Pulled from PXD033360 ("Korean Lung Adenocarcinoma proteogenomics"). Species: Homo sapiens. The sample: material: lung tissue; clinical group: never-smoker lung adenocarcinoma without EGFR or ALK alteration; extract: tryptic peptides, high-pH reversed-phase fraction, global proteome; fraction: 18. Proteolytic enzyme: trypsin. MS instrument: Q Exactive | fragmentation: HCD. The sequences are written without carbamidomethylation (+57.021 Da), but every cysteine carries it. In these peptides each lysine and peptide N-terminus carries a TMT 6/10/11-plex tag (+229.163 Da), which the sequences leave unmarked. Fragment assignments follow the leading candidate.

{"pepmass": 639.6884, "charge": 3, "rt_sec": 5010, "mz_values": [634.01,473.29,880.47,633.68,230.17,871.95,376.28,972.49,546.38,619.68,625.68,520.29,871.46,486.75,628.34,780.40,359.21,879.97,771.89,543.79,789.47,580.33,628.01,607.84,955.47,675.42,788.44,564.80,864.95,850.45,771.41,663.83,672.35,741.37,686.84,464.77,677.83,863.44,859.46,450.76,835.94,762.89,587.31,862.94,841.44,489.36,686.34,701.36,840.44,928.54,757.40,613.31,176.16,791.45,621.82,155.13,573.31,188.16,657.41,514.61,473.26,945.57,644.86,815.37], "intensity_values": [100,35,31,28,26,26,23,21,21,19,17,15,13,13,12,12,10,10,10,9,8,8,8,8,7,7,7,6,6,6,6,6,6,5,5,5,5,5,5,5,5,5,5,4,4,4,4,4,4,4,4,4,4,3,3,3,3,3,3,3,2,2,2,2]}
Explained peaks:
376.28	y1
489.36	y2
546.38	y3
675.42	y4
789.47	y5
945.57	y6
473.29	y6++
580.33	y8++
644.86	y9++
520.29	y11+++
359.21	b1
473.26	b2
972.49	b6
486.75	b6++
564.80	b7++
621.82	b8++
686.34	b9++
657.41	y4-H2O
928.54	y6-NH3
464.77	y6-NH3++
771.41	y11-NH3++
741.37	b4-NH3
840.44	b5-NH3
955.47	b6-NH3
613.31	b8-NH3++
677.83	b9-NH3++
762.89	b11-NH3++
633.68	p-H2O+++
634.01	p-NH3+++
230.17	intact tag
686.84	b9++ isotope
Possible peptides:
1. ENREVDRNEGLK (99%)
Theoretical neutral mass: 1916.0481 Da
Mass error: -2.5 ppm
Cleavages seen: 10 of 11
Precursor neutral mass: 1916.043 Da
Residues the ladder does not order: V5-D6